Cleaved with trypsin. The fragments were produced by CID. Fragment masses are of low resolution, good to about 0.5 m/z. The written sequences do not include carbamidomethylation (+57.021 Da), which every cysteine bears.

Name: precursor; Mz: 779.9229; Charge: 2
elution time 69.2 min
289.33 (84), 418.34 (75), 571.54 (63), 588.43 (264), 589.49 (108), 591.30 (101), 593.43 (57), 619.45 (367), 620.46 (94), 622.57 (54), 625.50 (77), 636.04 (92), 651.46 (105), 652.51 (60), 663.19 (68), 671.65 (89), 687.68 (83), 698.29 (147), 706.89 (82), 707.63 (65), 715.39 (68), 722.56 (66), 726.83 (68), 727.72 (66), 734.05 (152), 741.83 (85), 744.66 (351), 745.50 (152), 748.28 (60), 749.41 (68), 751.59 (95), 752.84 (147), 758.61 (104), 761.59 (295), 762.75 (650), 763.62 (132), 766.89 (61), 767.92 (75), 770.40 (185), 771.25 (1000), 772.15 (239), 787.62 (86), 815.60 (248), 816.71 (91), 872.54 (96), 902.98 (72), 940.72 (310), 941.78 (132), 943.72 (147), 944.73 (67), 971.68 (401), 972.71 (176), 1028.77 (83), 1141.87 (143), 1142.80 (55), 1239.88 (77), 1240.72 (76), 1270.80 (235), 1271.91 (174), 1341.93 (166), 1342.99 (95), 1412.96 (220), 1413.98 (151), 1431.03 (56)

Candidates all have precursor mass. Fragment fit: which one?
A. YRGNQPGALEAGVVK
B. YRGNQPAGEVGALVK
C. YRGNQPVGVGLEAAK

C, sequence YRGNQPVGVGLEAAK.

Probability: 0.99
Peaks accounted for:
prec-H2O²⁺: 771.25
b(9): 971.68
b(5): 619.45
y(8): 744.66
y(10): 940.72
y(6): 588.43
b(7): 815.60
b(12): 1270.80
b(14): 1412.96
b(9) iso1: 972.71
b(12) iso1: 1271.91
b(13): 1341.93
y(8) iso1: 745.50
b(14) iso1: 1413.98
a(9): 943.72
b(11): 1141.87
y(10) iso1: 941.78
y(6) iso1: 589.49
b(8): 872.54
b(13) iso1: 1342.99
b(5) iso1: 620.46
b(12)²⁺: 636.04
b(7) iso1: 816.71
b(13)²⁺: 671.65
a(7): 787.62
y(3): 289.33
b(10): 1028.77
y(7): 687.68
y(13): 1239.88
y(13) iso1: 1240.72
y(4): 418.34
b(11) iso1: 1142.80